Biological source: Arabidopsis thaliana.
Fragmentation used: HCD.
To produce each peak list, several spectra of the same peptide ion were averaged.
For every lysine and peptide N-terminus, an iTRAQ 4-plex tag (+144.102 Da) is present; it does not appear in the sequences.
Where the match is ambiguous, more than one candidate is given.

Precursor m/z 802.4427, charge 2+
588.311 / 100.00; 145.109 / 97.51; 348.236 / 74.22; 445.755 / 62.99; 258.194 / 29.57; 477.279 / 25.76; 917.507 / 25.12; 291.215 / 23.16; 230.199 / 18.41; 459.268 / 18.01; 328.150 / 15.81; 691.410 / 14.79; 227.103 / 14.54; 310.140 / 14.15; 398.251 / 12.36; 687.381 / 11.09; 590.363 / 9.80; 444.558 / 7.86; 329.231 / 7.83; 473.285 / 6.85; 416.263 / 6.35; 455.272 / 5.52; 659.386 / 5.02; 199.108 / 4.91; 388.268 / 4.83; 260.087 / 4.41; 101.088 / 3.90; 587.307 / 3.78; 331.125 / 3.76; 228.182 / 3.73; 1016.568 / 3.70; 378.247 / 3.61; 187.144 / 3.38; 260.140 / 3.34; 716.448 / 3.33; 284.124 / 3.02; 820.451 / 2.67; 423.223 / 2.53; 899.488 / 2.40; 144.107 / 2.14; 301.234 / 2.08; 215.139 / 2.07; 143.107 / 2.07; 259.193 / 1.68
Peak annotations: 145.109 = whole tag, 187.144 = internal-TI-CO, 199.108 = internal-PE-CO, 215.139 = internal-TI, 227.103 = internal-PE, 230.199 = a1+, 258.194 = b1+, 259.193 = b1+ isotope, 260.087 = internal-SGD, 291.215 = y1+, 301.234 = a2+, 310.140 = internal-PET-H2O, 328.150 = internal-PET, 329.231 = b2+, 331.125 = internal-ASGD, 348.236 = y2+, 388.268 = a3+, 398.251 = b3-H2O+, 416.263 = b3+, 455.272 = b4-H2O+, 459.268 = y3-H2O+, 473.285 = b4+, 477.279 = y3+, 588.311 = b5+, 590.363 = y4+, 659.386 = a6+, 687.381 = b6+, 691.410 = y5+, 820.451 = y6+, 899.488 = y7-H2O+, 917.507 = y7+, 1016.568 = y8+
Interpretation: IASGDVPETIEGK (confidence 0.99)
Elemental formula: C64[13C]6H118N16[15N]2O24
Monoisotopic mass: 1602.8708 Da
Intensity explained: 85%
Stretches of unproven order: none